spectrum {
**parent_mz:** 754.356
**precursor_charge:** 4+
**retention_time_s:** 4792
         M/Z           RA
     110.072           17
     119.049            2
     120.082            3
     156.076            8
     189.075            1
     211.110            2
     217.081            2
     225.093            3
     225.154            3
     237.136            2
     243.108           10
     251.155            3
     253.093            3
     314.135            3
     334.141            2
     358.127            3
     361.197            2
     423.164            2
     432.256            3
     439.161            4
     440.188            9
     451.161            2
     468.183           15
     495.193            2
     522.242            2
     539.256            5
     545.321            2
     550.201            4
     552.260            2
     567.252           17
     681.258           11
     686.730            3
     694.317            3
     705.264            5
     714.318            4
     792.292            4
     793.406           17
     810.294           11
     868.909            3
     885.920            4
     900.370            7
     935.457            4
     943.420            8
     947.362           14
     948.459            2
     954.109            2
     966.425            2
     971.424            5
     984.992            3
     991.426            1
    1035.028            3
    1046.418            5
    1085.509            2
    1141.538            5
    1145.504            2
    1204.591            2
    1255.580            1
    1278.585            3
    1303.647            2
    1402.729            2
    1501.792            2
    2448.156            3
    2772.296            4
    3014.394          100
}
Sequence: SENHVFADAIGHHIQNVVVHEGEHDSH
Assignment confidence: 0.99
Also possible: -
Calculated mass: 3013.3815 Da; Bond coverage: 17 of 26; Peptide ends: one end was not made by the enzyme; Order taken from the database: S1-E2, N3-H4, A7-D8, I10-G11, H13-N16, G22-E23, H24-D25
Annotated peaks: imm H (110.072), imm F (120.082), y1 (156.076), b2 (217.081), HV internal (237.136), y2 (243.108), HD internal (253.093), FAD internal (334.141), a4 (440.188), b4-NH3 (451.161), b4 (468.183), y4 (495.193), a5 (539.256), b5 (567.252), y6 (681.258), b6 (714.318), y7-H2O (792.292), y7 (810.294), y15++ (868.909), b16++ (885.920), b8 (900.370), b17++ (935.457), y8 (947.362), b9 (971.424), b18++ (984.992), y9 (1046.418), b11 (1141.538), y10 (1145.504), b12 (1278.585), y22 (2448.156), b25 (2772.296), parent (3014.394)

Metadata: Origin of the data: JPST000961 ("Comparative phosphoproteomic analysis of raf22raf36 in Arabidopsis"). Species: Arabidopsis thaliana. Digestion was done with trypsin. Tandem mass spectra were obtained on TripleTOF 5600.